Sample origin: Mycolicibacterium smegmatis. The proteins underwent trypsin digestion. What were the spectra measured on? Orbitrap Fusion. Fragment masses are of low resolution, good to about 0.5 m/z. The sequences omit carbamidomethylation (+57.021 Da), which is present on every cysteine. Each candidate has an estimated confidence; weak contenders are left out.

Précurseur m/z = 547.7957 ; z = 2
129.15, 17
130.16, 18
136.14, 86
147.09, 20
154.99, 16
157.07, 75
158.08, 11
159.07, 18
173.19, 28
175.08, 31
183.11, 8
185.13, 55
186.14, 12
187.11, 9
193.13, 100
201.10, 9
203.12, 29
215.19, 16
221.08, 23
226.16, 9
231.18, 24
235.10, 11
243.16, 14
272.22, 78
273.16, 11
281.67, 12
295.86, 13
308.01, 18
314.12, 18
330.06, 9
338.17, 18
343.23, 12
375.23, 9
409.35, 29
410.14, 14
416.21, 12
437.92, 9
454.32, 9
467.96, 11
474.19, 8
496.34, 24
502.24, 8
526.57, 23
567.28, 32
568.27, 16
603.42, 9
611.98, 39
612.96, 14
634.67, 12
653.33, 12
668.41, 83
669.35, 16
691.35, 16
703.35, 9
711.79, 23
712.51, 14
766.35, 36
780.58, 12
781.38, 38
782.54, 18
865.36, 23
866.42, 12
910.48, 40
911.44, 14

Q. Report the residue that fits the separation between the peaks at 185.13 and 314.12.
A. Delta = 128.99; match: glutamate (E) (residue mass 129.04).

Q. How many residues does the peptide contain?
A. Peptide length = 10 residues.

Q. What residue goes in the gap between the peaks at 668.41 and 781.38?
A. Taking the difference yields 112.97, in agreement with leucine or isoleucine (L/I), residue mass 113.08.

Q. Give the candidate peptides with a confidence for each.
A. ALELTASYAR (very strong)

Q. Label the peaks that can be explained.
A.
m/z 136.14: immonium Y
m/z 668.41: y6
m/z 157.07: a2 or y1-H2O
m/z 185.13: b2
m/z 910.48: y8
m/z 781.38: y7
m/z 567.28: y5
m/z 175.08: y1
m/z 409.35: b4-H2O or y3
m/z 496.34: y4
m/z 314.12: b3
m/z 782.54: y7 13C
m/z 669.35: y6 13C
m/z 568.27: y5 13C
m/z 911.44: y8 13C

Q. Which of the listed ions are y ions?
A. y1, y4, y5, y6, y7 and y8.

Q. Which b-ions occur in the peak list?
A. b2 and b3.